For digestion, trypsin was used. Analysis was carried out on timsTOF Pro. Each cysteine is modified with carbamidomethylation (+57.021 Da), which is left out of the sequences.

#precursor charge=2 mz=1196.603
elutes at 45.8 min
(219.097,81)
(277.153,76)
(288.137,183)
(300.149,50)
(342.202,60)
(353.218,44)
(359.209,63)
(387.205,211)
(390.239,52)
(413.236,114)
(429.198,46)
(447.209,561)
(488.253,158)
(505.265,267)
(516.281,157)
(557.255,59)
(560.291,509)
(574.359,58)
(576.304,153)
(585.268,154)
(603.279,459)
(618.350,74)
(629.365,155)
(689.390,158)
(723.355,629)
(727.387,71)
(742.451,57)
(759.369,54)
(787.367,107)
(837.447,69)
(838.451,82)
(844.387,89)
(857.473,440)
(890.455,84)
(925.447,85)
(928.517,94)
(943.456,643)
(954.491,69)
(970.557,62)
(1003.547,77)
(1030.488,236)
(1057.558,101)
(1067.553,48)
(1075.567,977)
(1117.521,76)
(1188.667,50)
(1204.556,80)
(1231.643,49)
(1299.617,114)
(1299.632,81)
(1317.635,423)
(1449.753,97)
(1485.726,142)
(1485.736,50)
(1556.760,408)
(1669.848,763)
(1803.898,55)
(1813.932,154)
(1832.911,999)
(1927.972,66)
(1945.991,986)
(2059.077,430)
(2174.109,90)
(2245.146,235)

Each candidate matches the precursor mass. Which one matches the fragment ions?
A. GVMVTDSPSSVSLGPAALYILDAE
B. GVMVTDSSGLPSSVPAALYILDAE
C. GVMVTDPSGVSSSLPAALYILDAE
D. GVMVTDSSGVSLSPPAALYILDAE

Answer C: GVMVTDPSGVSSSLPAALYILDAE.

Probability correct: 0.99
Explained peaks:
y2 219.097
internal-LY 277.153
b3 288.137
internal-ILD 342.202
internal-LPAA 353.218
a4 359.209
b4 387.205
internal-LYI 390.239
internal-ILDA 413.236
y4-H2O 429.198
y4 447.209
b5 488.253
internal-YILD 505.265
internal-PAALY 516.281
y5 560.291
b6-H2O 585.268
b6 603.279
internal-PAALYI 629.365
y6 723.355
a8 759.369
b8 787.367
b9 844.387
b10-H2O 925.447
b10 943.456
b11 1030.488
y10-H2O 1057.558
y10 1075.567
b12 1117.521
b13 1204.556
b14-H2O 1299.632
b14 1317.635
y14 1449.753
b16 1485.726
b17 1556.760
b18 1669.848
b19 1832.911
b20-H2O 1927.972
b20 1945.991
b21 2059.077
b22 2174.109
b23 2245.146